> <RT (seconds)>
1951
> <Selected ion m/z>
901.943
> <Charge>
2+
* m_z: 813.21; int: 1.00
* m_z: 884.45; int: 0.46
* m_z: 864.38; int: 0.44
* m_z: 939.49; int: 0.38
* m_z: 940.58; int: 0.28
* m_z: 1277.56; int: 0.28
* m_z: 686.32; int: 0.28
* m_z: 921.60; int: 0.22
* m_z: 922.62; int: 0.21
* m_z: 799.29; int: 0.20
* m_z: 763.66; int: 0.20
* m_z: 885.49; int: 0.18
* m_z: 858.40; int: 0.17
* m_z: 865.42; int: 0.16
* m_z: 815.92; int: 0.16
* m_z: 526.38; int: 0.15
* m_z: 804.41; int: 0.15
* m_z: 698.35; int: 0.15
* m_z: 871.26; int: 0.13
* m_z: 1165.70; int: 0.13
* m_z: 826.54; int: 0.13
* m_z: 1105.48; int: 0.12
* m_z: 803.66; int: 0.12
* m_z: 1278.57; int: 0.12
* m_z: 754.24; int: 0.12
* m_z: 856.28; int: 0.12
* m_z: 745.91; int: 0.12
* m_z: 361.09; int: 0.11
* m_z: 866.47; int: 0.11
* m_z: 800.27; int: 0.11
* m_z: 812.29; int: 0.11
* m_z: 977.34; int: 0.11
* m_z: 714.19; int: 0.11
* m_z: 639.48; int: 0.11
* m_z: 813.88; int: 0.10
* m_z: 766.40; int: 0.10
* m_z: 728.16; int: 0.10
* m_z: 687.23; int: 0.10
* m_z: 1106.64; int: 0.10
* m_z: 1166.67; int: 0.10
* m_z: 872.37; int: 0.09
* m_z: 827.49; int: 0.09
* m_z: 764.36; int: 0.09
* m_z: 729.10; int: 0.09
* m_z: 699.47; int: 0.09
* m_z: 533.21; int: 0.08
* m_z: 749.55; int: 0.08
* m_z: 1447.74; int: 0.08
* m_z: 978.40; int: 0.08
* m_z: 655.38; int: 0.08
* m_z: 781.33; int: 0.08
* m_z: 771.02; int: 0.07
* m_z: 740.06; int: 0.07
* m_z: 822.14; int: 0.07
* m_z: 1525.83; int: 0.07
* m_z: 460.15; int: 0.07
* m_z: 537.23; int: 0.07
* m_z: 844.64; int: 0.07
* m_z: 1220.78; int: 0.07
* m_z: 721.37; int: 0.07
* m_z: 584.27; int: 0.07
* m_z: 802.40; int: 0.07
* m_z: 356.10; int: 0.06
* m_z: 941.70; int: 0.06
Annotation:
  864.38 y7
  977.34 y8 +L
  1105.48 y9 +K
  1277.56 y11 +GD
  639.48 y11^2+
  1447.74 y13 +AV
  356.10 b3 +INK
  526.38 b5 +AV
  698.35 b7 +GD
  826.54 b8 +K
  939.49 b9 +L
  1165.70 b11 +PE
  1525.83 b14 +C[Carbamidomethyl]EA
  813.21 b15^2+ +V
  460.15 y4-18
  921.60 b9-18
  699.47 b7 13C
  865.42 y7 13C
  940.58 b9 13C
  978.40 y8 13C
  1106.64 y9 13C
  1166.67 b11 13C
  1278.57 y11 13C
Best hit: INKAVGDKLPEC[Carbamidomethyl]EAVC[Carbamidomethyl]
Certainty: secure
Monoisotopic mass: 1801.8703 Da; Observed mass: 1801.871 Da; Peptide ends: one end was not made by the enzyme; Order not fixed by the main ion series: I1-K3, A4-V5, G6-D7, P10-E11, C12-A14

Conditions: This one is from Homo sapiens. The sample: method: Orbitrap Fusion Lumos, chymotrypsin digest, CID. Digestion was done with chymotrypsin. Fragmentation | CID. Fragment masses are of low resolution, good to about 0.5 m/z.